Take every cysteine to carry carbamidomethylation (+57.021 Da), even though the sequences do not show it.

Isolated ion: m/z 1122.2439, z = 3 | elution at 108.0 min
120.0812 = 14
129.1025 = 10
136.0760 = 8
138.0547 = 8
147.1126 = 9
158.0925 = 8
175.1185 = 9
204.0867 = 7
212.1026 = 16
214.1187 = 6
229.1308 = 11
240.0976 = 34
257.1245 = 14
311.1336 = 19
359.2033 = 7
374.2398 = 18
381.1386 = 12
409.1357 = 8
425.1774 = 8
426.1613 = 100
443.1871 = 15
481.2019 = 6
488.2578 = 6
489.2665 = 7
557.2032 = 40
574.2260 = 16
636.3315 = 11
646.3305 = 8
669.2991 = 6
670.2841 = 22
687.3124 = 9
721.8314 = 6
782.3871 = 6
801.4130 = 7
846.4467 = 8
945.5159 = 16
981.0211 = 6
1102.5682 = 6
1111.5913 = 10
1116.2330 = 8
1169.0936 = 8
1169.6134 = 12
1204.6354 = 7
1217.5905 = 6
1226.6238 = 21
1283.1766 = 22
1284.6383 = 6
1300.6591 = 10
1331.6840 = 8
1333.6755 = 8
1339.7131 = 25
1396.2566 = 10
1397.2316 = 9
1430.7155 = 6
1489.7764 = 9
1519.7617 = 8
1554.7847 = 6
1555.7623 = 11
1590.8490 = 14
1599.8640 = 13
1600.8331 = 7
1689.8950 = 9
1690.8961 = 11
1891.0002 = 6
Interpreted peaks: no ion series assigned
First choice: no confident match
Measured neutral mass: 3363.710 Da

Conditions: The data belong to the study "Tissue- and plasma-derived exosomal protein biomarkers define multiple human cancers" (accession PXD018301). Species in the dataset: Homo sapiens and Mus musculus. Sample conditions: strain: 4T1 (breast cancer cell line); material: exosomes from cell culture supernatant; extract: sequential ultracentrifugation, tryptic digest. Proteins were cut into peptides with trypsin. The fragmentation method was HCD.